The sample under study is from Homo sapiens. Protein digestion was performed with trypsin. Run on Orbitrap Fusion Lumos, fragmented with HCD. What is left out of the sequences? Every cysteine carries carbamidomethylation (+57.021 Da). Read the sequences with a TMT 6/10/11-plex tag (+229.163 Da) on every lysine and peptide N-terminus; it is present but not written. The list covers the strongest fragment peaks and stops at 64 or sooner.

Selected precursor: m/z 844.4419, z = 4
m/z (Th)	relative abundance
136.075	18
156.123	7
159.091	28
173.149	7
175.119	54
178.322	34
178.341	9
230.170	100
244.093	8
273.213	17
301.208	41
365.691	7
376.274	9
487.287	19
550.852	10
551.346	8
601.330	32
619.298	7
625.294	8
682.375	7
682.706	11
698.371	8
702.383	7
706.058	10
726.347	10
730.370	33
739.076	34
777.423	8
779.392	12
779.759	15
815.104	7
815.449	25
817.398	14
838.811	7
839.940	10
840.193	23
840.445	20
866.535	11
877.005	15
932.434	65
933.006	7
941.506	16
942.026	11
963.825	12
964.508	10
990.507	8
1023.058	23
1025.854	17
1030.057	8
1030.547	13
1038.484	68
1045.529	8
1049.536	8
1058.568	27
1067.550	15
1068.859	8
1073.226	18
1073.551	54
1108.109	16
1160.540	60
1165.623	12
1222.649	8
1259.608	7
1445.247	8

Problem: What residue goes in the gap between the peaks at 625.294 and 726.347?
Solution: Observed difference: 101.053. Matching residue: threonine (T). Residue mass: 101.048.

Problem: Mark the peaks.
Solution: 136.075 = immonium Y; 159.091 = immonium W; 175.119 = y1; 230.170 = cleaved tag; 244.093 = int(NE); 273.213 = a1; 301.208 = b1; 487.287 = b2; 601.330 = b3; 625.294 = y5; 682.375 = y13 3+; 682.706 = y13 3+ isotope; 698.371 = y10 2+; 706.058 = y14 3+; 726.347 = y6; 730.370 = b4; 739.076 = y15 3+; 777.423 = y16 3+; 779.759 = b14 3+; 815.104 = y17 3+; 817.398 = b5; 839.940 = precursor-H2O 4+; 840.193 = precursor-NH3 4+; 840.445 = precursor-NH3 4+ isotope; 877.005 = y11 2+; 932.434 = b6; 933.006 = y12-NH3 2+; 990.507 = b13 2+; 1023.058 = y13 2+; 1038.484 = y9; 1045.529 = b7; 1058.568 = y14 2+; 1067.550 = b22 3+; 1108.109 = y15 2+; 1160.540 = b8; 1165.623 = y16 2+; 1259.608 = b9

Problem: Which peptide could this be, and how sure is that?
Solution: AWNESDLDVAYEKKPSQTASYER
Estimated confidence: very strong, 99%